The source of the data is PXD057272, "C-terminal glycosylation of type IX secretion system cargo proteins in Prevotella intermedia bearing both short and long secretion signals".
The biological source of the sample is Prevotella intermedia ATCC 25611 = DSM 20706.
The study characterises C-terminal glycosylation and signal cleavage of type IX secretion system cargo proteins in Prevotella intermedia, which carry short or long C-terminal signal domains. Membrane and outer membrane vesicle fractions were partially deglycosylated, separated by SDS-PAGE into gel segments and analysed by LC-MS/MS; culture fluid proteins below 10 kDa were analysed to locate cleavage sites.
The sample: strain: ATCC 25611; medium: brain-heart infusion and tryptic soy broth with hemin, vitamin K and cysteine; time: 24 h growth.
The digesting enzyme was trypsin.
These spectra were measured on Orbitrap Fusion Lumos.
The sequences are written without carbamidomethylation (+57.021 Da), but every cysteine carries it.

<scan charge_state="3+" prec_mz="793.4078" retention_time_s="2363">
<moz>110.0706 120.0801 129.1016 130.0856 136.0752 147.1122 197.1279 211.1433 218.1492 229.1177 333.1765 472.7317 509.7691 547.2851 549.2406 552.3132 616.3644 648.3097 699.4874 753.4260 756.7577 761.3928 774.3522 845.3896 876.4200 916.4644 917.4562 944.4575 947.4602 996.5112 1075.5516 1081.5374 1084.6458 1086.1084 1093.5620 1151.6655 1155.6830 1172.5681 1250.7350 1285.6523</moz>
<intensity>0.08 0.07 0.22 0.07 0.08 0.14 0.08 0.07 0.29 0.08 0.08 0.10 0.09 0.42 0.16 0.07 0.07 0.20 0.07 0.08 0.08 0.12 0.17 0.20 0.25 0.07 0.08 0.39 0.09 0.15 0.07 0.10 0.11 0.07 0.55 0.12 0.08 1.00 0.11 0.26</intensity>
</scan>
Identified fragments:
ion	m/z
y1 +K	147.1122
y2 +A	218.1492
y3 +D	333.1765
y6 +AVI	616.3644
y7 +H	753.4260
y10 +GGE	996.5112
y11 +P	1093.5620
y11++	547.2851
b7	774.3522
b8 +A	845.3896
b9 +V	944.4575
b9++	472.7317
b11 +ID	1172.5681
b12 +L	1285.6523
y1-H2O	129.1016
y1-NH3	130.0856
y11-H2O	1075.5516
a9	916.4644
internal LP	211.1433
internal ID	229.1177
internal PGGEHA	549.2406
H immonium	110.0706
F immonium	120.0801
Best hit: GNSFRPDAVIDLPGGEHAVIDAK (confidence 0.99)
Modified residues: none
Elemental formula: C104H164N30O34
Calculated mass: 2377.2026 Da
Error: -0.4 ppm
Matched intensity: 73%
Bond coverage: 11 of 22
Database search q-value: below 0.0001
Neutral mass: 2377.202 Da
Residues whose order the peaks leave open: G1-D7, I10-D11, G14-E16, A18-I20